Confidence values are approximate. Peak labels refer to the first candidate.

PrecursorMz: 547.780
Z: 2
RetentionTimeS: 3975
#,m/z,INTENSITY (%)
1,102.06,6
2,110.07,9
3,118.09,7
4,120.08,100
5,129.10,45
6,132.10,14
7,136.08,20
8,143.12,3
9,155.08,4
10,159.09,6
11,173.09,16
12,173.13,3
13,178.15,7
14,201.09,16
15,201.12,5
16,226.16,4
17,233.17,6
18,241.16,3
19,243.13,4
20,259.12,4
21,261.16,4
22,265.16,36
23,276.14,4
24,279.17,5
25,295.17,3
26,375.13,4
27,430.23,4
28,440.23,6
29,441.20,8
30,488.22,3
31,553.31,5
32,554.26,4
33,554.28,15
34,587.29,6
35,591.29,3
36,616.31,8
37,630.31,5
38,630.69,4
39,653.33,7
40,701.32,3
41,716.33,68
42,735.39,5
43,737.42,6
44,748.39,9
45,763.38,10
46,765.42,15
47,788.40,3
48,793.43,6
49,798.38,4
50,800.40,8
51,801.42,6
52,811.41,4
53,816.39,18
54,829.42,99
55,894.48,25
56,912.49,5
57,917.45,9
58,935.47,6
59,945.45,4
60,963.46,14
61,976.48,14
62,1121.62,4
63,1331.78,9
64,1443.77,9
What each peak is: 132.10 y1 +L; 279.17 y2 +F; 793.43 y6; 894.48 y7 +T; 201.09 b2 +AE; 630.31 b6; 816.39 b7 +W; 963.46 b8 +F; 261.16 y2-H2O; 798.38 b7-H2O; 945.45 b8-H2O; 173.09 a2; 788.40 a7; 935.47 a8; 430.23 internal ETAK; 591.29 internal KEWF; 102.06 immonium E; 120.08 immonium F; 159.09 immonium W
Match: AETAKEWFL
Estimated confidence: 99%
Competing matches: none
PTMs: none; Calculated monoisotopic mass: 1093.5444 Da; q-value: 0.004; Protein's organism: Homo sapiens; Measured neutral mass: 1093.545 Da; Stretches of unproven order: A1-E2, A4-E6

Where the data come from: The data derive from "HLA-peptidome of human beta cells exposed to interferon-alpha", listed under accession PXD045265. Source species: Homo sapiens. Sample conditions: strain: ECN90 beta-cell line; material: pancreatic beta cells; treatment: interferon-alpha; fraction: even HPLC fractions pool. The samples were not digested with a protease. Tandem mass spectra were obtained on Q Exactive HF.